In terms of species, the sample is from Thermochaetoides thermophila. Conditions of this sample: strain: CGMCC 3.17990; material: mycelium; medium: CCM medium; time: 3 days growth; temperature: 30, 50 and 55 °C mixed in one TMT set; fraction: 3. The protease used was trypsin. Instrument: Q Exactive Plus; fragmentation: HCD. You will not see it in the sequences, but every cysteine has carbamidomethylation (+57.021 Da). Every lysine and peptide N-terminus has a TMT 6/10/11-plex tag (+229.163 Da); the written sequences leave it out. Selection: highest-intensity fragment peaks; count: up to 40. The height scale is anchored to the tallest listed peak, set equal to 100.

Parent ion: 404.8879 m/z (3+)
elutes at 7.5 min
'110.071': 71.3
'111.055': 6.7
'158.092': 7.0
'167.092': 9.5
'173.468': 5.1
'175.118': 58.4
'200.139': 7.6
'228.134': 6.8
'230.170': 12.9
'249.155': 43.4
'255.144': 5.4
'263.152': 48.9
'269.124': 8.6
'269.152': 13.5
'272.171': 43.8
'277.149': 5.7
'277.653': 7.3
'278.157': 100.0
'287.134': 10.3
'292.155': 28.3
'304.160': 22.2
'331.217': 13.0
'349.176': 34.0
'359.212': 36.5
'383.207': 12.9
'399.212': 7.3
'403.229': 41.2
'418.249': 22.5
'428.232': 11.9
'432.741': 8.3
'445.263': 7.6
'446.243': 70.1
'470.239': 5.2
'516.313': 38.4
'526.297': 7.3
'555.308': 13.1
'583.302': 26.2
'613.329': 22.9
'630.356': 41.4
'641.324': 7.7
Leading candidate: ESHNLVER (prob. 0.99)
Modified residues: only the fixed ones; Mass error: -3.5 ppm; Intensity explained: 63%; Organism: Chaetomium thermophilum; Residues whose order the peaks leave open: none
Peak assignments: 110.071 (Imm-H), 446.243 (b2), 175.118 (y1), 630.356 (y5), 403.229 (y3), 516.313 (y4), 359.212 (b1), 349.176 (b4 2+), 292.155 (b3 2+), 583.302 (b3), 613.329 (y5-NH3), 418.249 (a2), 304.160 (y2), 555.308 (a3), 331.217 (a1), 230.170 (cleaved tag), 428.232 (b2-H2O), 287.134 (y2-NH3), 200.139 (internal-NL-CO), 399.212 (precursor-NH3 3+), 158.092 (y1-NH3), 228.134 (internal-NL)